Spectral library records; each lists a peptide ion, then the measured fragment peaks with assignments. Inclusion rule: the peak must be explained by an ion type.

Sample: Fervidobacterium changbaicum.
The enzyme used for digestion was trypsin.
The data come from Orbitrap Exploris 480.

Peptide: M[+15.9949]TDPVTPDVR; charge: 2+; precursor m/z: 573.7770
175.119 21 = y1
221.095 12 = a2
231.078 6 = b2-H2O
249.090 23 = b2
274.187 54 = y2
364.116 8 = b3
486.265 11 = y4
587.313 15 = y5
783.434 100 = y7
898.454 12 = y8
Estimated confidence: 0.99